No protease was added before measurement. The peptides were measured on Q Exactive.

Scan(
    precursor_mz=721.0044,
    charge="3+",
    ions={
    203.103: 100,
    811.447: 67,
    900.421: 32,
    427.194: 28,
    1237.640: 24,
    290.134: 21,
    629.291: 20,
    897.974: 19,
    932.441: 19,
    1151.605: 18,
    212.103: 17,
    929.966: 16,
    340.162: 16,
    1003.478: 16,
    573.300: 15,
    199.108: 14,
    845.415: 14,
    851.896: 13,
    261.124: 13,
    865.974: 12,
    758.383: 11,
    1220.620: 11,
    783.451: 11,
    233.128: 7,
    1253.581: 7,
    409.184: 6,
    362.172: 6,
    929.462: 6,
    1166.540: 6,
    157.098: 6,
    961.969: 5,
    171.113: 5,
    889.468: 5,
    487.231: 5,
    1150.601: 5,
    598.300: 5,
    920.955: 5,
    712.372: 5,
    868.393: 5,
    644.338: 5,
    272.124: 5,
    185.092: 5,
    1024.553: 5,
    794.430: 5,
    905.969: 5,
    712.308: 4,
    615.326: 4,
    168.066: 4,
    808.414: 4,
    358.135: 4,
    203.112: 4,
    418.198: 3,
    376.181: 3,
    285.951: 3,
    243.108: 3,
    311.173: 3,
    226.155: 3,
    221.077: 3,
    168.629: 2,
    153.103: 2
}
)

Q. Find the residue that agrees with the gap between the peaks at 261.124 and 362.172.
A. The separation is 101.048, consistent with threonine (T) at residue mass 101.048.

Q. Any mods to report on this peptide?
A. No modifications to list.

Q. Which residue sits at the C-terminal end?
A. Proline (P).

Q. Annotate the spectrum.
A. [(573.300, "y(5)"), (644.338, "y(6) +A"), (758.383, "y(7) +N"), (845.415, "y(8) +S"), (932.441, "y(9) +S"), (1003.478, "y(10) +A"), (1166.540, "y(11) +Y"), (1253.581, "y(12) +S"), (851.896, "y(16)^2"), (900.421, "y(17)^2 +P"), (261.124, "b(2) +YP"), (362.172, "b(3) +T"), (199.108, "y(2)-H2O"), (233.128, "a(2)"), (272.124, "int(AAE)")]

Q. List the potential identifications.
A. YPTPPSQHSYASSNAAERTP 0.99

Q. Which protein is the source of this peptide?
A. Neurogenic locus notch homolog protein 2 (Notch2, O35516, Mus musculus), residues 2385 to 2404.

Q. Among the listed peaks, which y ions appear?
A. y5, y6, y7, y8, y9, y10, y11, y12, y16 and y17.

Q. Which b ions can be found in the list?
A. b2 and b3.